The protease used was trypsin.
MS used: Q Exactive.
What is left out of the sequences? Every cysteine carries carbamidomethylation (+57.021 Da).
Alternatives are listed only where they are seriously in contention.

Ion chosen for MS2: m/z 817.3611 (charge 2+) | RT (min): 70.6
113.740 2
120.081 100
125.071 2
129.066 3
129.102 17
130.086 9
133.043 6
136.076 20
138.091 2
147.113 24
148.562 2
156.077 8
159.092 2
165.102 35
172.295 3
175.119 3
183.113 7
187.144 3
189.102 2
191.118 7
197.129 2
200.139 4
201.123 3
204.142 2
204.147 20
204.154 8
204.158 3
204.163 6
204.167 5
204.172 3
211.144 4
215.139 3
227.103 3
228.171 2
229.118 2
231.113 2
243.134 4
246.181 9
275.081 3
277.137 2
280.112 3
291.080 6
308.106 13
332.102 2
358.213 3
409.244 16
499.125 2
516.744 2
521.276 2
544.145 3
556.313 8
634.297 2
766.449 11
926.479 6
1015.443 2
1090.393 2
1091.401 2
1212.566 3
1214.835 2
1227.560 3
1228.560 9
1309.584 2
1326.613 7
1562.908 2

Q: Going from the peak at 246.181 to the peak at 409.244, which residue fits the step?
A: The gap amounts to 163.063; the matching residue is tyrosine (Y) at residue mass 163.063.

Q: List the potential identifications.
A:
- FCNGNDCPLFYVK [99%]

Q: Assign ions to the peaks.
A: 147.113 = y1, 246.181 = y2, 409.244 = y3, 556.313 = y4, 766.449 = y6, 926.479 = y7, 1212.566 = y10, 1326.613 = y11, 308.106 = b2, 129.102 = y1-18, 130.086 = y1-17, 228.171 = y2-18, 1309.584 = y11-17, 280.112 = a2, 211.144 = int(PL), 275.081 = int(CN), 332.102 = int(CNG), 358.213 = int(PLF), 521.276 = int(PLFY), 120.081 = F immonium, 133.043 = C(cam) immonium, 136.076 = Y immonium

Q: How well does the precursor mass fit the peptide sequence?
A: The theoretical value, m/z 817.3605, yields a relative error of +0.7 ppm.